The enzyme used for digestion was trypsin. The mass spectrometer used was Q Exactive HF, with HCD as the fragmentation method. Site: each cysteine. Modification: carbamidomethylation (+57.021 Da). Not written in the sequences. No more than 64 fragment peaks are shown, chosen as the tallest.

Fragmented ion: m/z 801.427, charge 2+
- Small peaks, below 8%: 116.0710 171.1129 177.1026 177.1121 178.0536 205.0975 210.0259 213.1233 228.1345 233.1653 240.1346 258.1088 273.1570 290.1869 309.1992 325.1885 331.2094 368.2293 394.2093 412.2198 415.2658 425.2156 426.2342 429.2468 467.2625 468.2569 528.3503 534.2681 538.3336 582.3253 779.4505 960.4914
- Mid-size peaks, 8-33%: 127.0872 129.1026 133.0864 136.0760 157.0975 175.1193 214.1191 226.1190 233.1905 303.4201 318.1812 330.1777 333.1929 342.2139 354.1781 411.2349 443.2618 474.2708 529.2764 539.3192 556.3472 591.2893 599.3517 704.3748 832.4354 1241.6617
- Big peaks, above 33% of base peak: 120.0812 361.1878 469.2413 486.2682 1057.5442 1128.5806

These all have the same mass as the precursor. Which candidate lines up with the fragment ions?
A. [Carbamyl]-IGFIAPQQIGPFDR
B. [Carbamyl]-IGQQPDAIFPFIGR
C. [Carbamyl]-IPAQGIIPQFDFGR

A
Matched b and y ions per candidate: 14 for A, 3 for B and 3 for C.

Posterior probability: 0.90
Identified fragments: 175.12 = y1; 534.27 = y4; 591.29 = y5; 704.37 = y6; 832.44 = y7; 960.49 = y8; 1057.54 = y9; 529.28 = y9²⁺; 1128.58 = y10; 1241.66 = y11; 157.10 = b1; 214.12 = b2; 361.19 = b3; 474.27 = b4; 129.10 = a1; 333.19 = a3; 171.11 = int(IG); 177.10 = int(GF-CO); 205.10 = int(GF); 226.12 = int(PQ); 318.18 = int(GFI); 354.18 = int(PQQ); 425.22 = int(APQQ); 467.26 = int(PQQI); 120.08 = imm. F